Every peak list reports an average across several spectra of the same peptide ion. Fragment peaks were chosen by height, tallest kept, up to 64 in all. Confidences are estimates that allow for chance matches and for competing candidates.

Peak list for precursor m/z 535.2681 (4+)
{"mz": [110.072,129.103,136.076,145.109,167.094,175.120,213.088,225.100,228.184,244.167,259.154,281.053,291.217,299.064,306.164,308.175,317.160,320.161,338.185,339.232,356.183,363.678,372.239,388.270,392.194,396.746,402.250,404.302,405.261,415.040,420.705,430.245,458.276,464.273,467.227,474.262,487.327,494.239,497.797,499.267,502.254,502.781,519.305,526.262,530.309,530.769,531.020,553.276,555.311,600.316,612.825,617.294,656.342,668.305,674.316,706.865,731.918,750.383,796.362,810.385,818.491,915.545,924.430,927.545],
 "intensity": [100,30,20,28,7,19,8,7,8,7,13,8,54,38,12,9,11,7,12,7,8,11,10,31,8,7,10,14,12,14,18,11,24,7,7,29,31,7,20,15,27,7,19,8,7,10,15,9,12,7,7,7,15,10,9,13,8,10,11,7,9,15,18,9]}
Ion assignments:
y_1 291.217
y_2 388.270
y_7^2+ 497.797
y_8^2+ 555.311
y_9^2+ 612.825
y_10^2+ 656.342
y_11^2+ 706.865
y_12^2+ 750.383
b_1 308.175
b_3 502.254
b_4^2+ 320.161
b_5^2+ 363.678
b_15^2+ 924.430
y_5-NH3^2+ 402.250
a_3 474.262
prec-H2O^4+ 530.769
prec-NH3^4+ 531.020
int. HS 225.100
int. LYRP 530.309
Imm-H 110.072
Imm-Y 136.076
whole tag 145.109
Shortlist:
- [iTRAQ4plex]-YGHHSTSDDSSLYRPK[iTRAQ4plex], probability 99%
Mods: an iTRAQ 4-plex tag on the N-terminus and an iTRAQ 4-plex tag on K16; Molecular formula: C87[13C]6H140N26[15N]2O30; Calculated monoisotopic mass: 2137.0432 Da; Cleavages seen: 10 of 15

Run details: Source organism: Plasmodium falciparum. The data were collected using HCD fragmentation.